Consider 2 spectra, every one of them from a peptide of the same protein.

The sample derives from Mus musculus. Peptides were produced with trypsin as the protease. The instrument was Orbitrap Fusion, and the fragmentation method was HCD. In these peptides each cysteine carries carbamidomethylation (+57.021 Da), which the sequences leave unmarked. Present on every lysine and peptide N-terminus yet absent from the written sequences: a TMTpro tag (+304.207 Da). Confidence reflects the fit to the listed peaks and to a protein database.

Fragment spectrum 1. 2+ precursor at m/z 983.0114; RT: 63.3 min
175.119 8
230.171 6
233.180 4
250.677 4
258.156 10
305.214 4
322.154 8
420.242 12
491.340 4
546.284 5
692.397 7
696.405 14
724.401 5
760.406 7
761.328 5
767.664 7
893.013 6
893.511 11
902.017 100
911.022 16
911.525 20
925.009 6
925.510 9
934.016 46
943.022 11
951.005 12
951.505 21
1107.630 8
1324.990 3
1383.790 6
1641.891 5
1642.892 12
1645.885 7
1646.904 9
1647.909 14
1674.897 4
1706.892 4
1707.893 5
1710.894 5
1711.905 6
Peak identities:
ion	m/z
y1+	175.119
y2+	322.154
y6+	760.406
b1+	420.242
y2-CH4SO+	258.156
y6-CH4SO+	696.405
y10-H3PO4++	724.401
b3-H3PO4+	546.284
b5-H3PO4+	1107.630
parent-H3PO4++	934.016
parent-CH4SO++	951.005
tag ion	305.214
parent-CH4SO++ isotope	951.505
Proposed sequence: DGS[Phospho]KEPIVEM[Oxidation]R 99%

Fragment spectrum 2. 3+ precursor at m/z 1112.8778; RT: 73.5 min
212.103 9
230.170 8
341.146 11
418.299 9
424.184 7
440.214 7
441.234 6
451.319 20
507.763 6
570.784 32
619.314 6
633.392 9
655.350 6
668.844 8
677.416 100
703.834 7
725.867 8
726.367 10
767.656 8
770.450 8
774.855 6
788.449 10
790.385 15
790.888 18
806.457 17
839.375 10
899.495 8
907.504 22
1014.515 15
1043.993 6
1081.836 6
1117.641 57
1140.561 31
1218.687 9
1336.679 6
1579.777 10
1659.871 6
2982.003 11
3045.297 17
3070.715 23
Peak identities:
ion	m/z
y1+	451.319
y3+	677.416
y4+	806.457
y5+	907.504
y7+	1117.641
y8+	1218.687
y12+	1659.871
b1+	418.299
b3+	633.392
b4+	770.450
b5+	899.495
b6+	1014.515
b6++	507.763
b11++	774.855
b12++	839.375
y4-H2O+	788.449
b8-H3PO4+	1140.561
b8-H3PO4++	570.784
b9-H3PO4++	619.314
b10-H3PO4+	1336.679
b10-H3PO4++	668.844
b11-H3PO4++	725.867
b12-H3PO4+	1579.777
b12-H3PO4++	790.385
int(PN)	212.103
int(NEP)	341.146
int(PVNE)	440.214
int(PLTE)	441.234
b11-H3PO4++ isotope	726.367
b12-H3PO4++ isotope	790.888
Proposed sequence: ITNHEDGS[Phospho]PVNEPNETTPLTEPEK 99%

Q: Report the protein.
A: Neural cell adhesion molecule 2 (Ncam2, O35136).

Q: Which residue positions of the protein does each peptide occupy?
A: DGSKEPIVEMR (763-773), ITNHEDGSPVNEPNETTPLTEPEK (779-802).

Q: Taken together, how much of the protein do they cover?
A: They account for 35 of the protein's 837 residues (4%).